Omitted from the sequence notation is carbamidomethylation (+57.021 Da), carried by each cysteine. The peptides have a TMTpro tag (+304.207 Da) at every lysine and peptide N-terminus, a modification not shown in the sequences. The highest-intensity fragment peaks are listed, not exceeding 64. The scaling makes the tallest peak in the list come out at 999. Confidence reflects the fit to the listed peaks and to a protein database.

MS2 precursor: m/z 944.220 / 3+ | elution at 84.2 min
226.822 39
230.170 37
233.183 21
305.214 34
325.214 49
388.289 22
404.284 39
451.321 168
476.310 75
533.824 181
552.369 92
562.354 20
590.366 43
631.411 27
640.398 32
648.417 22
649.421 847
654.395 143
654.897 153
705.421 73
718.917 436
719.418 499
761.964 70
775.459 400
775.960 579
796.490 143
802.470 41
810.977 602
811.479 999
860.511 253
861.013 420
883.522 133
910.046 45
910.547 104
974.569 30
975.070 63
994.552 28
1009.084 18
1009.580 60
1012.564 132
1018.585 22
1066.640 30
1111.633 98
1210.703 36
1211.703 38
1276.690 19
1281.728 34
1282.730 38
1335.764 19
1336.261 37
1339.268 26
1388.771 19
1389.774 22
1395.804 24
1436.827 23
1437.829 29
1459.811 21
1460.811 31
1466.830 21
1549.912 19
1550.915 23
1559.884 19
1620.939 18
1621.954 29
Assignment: VKDDLQELAVVESFPTK (prob. 99%)
Modifications: only the fixed ones; Chemical formula: C110[13C]21H215N23[15N]6O38; Intensity explained: 91%; Backbone bonds with an ion: 15 of 16; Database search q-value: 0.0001; Precursor neutral mass: 2829.638 Da; Order not shown by the fragments: K2-D3
Annotated peaks: b9²⁺+i = 811.479, y3 = 649.421, b9²⁺ = 810.977, b8²⁺+i = 775.960, b7²⁺+i = 719.418, b7²⁺ = 718.917, b10²⁺+i = 861.013, b8²⁺ = 775.459, b10²⁺ = 860.511, b4²⁺ = 533.824, y1 = 451.321, b6²⁺+i = 654.897, y4 = 796.490, b6²⁺ = 654.395, y5 = 883.522, y6 = 1012.564, y7 = 1111.633, y2 = 552.369, b3²⁺ = 476.310, b12²⁺+i = 975.070, b13-NH3²⁺ = 1009.580, y3²⁺ = 325.214, b11²⁺ = 910.046, b5²⁺ = 590.366, b9-NH3²⁺ = 802.470, b1 = 404.284, y9+i = 1282.730, y8+i = 1211.703, y8 = 1210.703, intact tag = 305.214, y9 = 1281.728, b4 = 1066.640, b12²⁺ = 974.569, b7+i = 1437.829, b9+i = 1621.954, y6-H2O = 994.552, y3-H2O = 631.411, b8+i = 1550.915, b7 = 1436.827, b8 = 1549.912, b9 = 1620.939, b13-H2O²⁺ = 1009.084

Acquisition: Protein digestion was performed with trypsin. Instrument of acquisition: Orbitrap Fusion Lumos.